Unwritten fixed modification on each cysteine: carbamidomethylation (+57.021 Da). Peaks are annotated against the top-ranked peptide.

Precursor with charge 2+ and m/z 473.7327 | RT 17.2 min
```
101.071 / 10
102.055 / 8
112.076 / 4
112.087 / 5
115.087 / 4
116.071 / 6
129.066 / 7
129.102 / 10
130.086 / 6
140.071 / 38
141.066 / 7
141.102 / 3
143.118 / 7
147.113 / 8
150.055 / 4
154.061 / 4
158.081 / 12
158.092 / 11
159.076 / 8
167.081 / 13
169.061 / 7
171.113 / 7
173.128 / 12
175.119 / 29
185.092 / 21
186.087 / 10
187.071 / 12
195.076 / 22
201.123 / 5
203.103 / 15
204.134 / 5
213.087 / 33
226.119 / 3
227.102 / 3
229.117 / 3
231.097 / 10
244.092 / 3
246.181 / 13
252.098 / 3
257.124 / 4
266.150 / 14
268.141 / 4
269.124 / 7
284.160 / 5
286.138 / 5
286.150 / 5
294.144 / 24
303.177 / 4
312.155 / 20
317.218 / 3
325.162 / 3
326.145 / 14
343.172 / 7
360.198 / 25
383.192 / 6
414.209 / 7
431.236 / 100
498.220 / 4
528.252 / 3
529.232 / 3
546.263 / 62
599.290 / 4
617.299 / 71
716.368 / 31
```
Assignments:
175.119 y(1)+ +R
303.177 y(2)+ +Q
360.198 y(3)+ +G
431.236 y(4)+ +A
546.263 y(5)+ +D
617.299 y(6)+ +A
716.368 y(7)+ +V
231.097 b(2)+ +ET
158.092 y(1)-NH3+
286.150 y(2)-NH3+
343.172 y(3)-NH3+
414.209 y(4)-NH3+
528.252 y(5)-H2O+
529.232 y(5)-NH3+
599.290 y(6)-H2O+
213.087 b(2)-H2O+
312.155 b(3)-H2O+
383.192 b(4)-H2O+
498.220 b(5)-H2O+
102.055 a(1)+
203.103 a(2)+
129.066 internal-AG
143.118 internal-VA-CO
159.076 internal-AD-CO
171.113 internal-VA
173.128 internal-TV-CO
186.087 internal-GQ
187.071 internal-AD
201.123 internal-TV
244.092 internal-DAG
257.124 internal-AGQ
286.138 internal-VAD
101.071 imm Q
112.087 imm R-NH3
ID: ETVADAGQR
How sure: confident
Close rivals: none close
Chemical formula: C37H63N13O16 | Calculated monoisotopic mass: 945.4516 Da | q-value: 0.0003 | Species: Brugia malayi | Measured neutral mass: 945.451 Da

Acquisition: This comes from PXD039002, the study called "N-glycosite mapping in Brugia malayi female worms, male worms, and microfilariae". The material is from Brugia malayi. Sample conditions: material: microfilariae; time: microfilariae; treatment: PNGase F deglycosylation in 18O water; extract: total tryptic peptides (no enrichment). The sample was digested using trypsin. Mass spectrometer: Q Exactive. Fragmentation method: HCD.